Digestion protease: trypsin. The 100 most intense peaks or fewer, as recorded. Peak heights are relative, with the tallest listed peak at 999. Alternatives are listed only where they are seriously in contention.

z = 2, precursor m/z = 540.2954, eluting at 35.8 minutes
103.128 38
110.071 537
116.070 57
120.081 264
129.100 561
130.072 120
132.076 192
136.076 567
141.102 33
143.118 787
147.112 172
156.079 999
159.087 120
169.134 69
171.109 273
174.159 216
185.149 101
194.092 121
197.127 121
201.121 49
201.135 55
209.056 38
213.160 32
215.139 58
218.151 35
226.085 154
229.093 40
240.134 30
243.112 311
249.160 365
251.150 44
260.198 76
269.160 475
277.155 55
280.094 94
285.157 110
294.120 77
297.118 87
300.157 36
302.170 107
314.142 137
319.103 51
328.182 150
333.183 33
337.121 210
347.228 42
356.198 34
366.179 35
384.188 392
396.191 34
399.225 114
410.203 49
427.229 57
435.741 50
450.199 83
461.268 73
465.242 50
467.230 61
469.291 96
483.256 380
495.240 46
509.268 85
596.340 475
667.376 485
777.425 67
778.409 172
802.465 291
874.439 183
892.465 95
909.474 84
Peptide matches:
  GLNQALVDLH, firm
PTMs: none; Molecular formula: C47H78N14O15; Calculated monoisotopic mass: 1078.5771 Da; Error: -0.8 ppm; Matched intensity: 46%; Bond coverage: 8 of 9; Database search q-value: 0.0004; Neutral mass: 1078.576 Da; Termini: one end was not made by the enzyme; Order not fixed by the main ion series: G1-L2
Identified fragments:
156.079  y1
143.118  a2
110.071  immonium H
667.376  y6
269.160  y2
596.340  y5
384.188  y3
483.256  y4
778.409  y7-NH3
399.225  int ALVD
285.157  b3
909.474  y8
777.425  y7-H2O
467.230  b5-NH3
427.229  int LNQA
465.242  y4-H2O
251.150  y2-H2O
366.179  y3-H2O
396.191  b4-NH3
213.160  int LV